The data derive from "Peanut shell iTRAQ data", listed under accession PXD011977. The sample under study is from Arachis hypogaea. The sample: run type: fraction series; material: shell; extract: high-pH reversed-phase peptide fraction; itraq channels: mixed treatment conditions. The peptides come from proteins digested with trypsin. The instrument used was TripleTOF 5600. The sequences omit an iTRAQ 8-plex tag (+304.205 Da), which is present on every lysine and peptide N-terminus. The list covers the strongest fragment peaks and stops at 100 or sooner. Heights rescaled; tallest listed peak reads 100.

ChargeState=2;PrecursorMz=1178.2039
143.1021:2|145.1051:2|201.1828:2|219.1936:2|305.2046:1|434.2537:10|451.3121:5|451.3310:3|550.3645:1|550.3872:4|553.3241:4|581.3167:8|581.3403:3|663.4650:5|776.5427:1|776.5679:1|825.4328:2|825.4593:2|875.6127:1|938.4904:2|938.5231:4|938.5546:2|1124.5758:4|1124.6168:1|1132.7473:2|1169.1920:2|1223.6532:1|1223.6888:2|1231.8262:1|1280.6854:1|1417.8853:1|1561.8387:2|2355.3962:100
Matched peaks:
- 434.2537: b(1)
- 451.3121: y(1)
- 550.3872: y(2)
- 553.3241: a(2)
- 581.3167: b(2)
- 663.4650: y(3)
- 776.5427: y(4)
- 825.4328: b(4)
- 875.6127: y(5)
- 938.5231: b(5)
- 1124.5758: b(7)
- 1132.7473: y(8)
- 1169.1920: precursor-H2O 2+
- 1223.6532: b(8)
- 1231.8262: y(9)
- 1280.6854: b(9)
- 1417.8853: y(11)
- 1561.8387: b(12)-H2O
- 2355.3962: precursor
Ranking:
1. EFPFIGEVGLSVIIVK: 99%
Mods: only the fixed ones
Formula: C99[13C]14H183N23[15N]2O28
Cleavages seen: 12 of 15
Precursor neutral mass: 2354.393 Da